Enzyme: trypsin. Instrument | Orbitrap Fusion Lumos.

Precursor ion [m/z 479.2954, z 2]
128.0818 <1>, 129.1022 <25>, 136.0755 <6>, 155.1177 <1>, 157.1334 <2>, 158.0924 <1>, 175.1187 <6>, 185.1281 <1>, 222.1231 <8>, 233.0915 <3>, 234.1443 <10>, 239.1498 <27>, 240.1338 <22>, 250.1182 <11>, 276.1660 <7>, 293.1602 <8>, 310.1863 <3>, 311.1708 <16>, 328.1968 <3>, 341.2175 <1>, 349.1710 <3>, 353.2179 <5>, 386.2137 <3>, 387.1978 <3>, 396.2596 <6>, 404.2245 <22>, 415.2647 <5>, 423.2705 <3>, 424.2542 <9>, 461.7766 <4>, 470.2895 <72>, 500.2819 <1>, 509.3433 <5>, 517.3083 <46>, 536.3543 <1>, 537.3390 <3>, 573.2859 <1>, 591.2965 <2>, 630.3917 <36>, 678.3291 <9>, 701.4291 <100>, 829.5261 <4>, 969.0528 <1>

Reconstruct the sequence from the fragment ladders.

A neutral mass of 956.576 Da follows from the precursor at m/z 479.2954 with charge 2+.

y fragments, read from the C-terminus, starting with one water and one proton (19.018):
y1 175.1187: +156.1009 = R
y2 276.1660: +101.0473 = T
y3 404.2245: +128.0585 = Q
y4 517.3083: +113.0838 = L/I
y5 630.3917: +113.0834 = L/I
y6 701.4291: +71.0374 = A
y7 829.5261: +128.0970 = K
Gap between the last y ion and the whole peptide (MH+): 128.06 = Q

With a calculated mass of 956.577 Da, QKALLQTR is the matched peptide. The mass differences alone cannot distinguish L from I.

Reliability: near certain
Fragment assignments:
m/z 701.4291: y6
m/z 470.2895: precursor-H2O^2
m/z 517.3083: y4
m/z 630.3917: y5
m/z 239.1498: b2-H2O
m/z 240.1338: b2-NH3
m/z 404.2245: y3
m/z 311.1708: b3-NH3
m/z 424.2542: b4-NH3
m/z 276.1660: y2
m/z 175.1187: y1
m/z 415.2647: y7^2
m/z 829.5261: y7
m/z 537.3390: b5-NH3
m/z 328.1968: b3
m/z 310.1863: b3-H2O
m/z 423.2705: b4-H2O
m/z 387.1978: y3-NH3
m/z 386.2137: y3-H2O
m/z 157.1334: int. AL-CO
m/z 158.0924: y1-NH3
m/z 185.1281: int. AL
m/z 500.2819: y4-NH3
m/z 536.3543: b5-H2O